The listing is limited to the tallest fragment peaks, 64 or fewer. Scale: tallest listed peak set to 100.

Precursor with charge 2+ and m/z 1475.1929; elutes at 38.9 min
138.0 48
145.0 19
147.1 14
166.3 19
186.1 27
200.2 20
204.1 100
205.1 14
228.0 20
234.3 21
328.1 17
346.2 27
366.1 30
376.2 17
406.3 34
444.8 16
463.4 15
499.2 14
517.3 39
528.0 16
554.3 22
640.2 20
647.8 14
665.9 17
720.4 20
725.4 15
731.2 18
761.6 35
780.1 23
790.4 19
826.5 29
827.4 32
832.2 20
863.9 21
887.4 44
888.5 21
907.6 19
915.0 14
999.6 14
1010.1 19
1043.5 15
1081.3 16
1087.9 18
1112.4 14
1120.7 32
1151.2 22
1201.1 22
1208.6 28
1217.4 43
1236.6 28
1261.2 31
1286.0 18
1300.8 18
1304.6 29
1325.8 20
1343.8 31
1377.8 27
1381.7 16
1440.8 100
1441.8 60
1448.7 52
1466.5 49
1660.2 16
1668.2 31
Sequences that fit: {"NLDSSPETSSSMSSVPHSSSIANLQTASK": 0.99}
Mods: none
Calculated mass: 2948.3669 Da
Backbone bonds with an ion: 8 of 28
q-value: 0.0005
Protein match: DmX-like protein 2 (Dmxl2, Q8BPN8)
Protein's organism: Mus musculus
Neutral mass: 2948.371 Da
Order not shown by the fragments: N1-S5, P6-S9, S10-M12, S13-V15, H17-Q25, T26-A27
Fragment matches: 147.1 y_1 | 200.2 a_2 | 234.3 y_2 | 406.3 y_4 | 499.2 b_5-H2O | 517.3 b_5 | 725.4 b_7-H2O | 761.6 y_7 or y_15-H2O++ | 826.5 b_8-H2O | 827.4 b_8-NH3 | 1010.1 y_20++ | 1217.4 y_24++ | 1236.6 b_12 | 1325.8 y_13-H2O | 1343.8 y_13 | 1440.8 y_14 | 1441.8 y_14 isotope | 1466.5 parent-H2O++

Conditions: The sample was prepared from Mus musculus. Sample details: strain: Swiss; material: brain synaptic membrane fraction; time: postnatal day 15; extract: immunoprecipitation, on-bead tryptic digest. The protease here was trypsin. Acquired on Orbitrap Fusion Lumos with HCD. Expect fragment mass errors of up to 0.5 m/z.